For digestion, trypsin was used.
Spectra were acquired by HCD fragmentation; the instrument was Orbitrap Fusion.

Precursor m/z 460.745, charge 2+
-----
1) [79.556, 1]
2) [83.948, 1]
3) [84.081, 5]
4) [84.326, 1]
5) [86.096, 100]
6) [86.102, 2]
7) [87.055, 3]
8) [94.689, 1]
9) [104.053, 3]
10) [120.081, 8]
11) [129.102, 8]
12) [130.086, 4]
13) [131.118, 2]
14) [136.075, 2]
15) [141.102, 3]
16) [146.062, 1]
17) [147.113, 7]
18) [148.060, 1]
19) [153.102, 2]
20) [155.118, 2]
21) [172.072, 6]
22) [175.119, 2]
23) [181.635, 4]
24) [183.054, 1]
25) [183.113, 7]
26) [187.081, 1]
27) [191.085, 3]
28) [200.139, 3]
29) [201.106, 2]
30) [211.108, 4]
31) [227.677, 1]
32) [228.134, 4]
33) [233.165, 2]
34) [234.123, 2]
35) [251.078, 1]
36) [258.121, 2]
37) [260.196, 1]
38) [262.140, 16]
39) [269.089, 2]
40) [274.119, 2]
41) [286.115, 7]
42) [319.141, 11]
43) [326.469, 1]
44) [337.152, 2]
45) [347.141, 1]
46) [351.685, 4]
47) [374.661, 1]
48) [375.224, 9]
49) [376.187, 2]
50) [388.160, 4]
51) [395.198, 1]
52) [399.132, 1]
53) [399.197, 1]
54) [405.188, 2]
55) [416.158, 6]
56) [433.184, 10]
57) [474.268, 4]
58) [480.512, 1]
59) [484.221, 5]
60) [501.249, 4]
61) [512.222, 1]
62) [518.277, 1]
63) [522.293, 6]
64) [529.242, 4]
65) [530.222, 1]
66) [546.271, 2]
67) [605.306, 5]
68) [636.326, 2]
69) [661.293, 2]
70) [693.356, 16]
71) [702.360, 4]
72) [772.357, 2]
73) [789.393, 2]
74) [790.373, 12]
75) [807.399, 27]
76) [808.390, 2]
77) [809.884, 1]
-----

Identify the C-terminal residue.
It is lysine (K).

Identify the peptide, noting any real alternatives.
INGNFIDK
Confidence: high, 99%

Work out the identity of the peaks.
84.081: Imm-K-NH3
86.096: Imm-L/I
87.055: Imm-N
120.081: Imm-F
129.102: y1-H2O
130.086: y1-NH3
147.113: y1
172.072: int. NG
200.139: a2
211.108: b2-NH3
228.134: b2
262.140: y2
286.115: int. NGN
319.141: int. GNF
375.224: y3
376.187: int. FID
395.198: y7-H2O++
399.197: b4
433.184: int. NGNF
522.293: y4
529.242: b5-NH3
546.271: b5
693.356: y6
789.393: y7-H2O
790.373: y7-NH3
807.399: y7

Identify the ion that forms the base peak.
Assignment for m/z 86.096: Imm-L/I, i.e. the immonium ion of leucine or isoleucine.

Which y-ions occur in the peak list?
y1, y2, y3, y4, y6 and y7.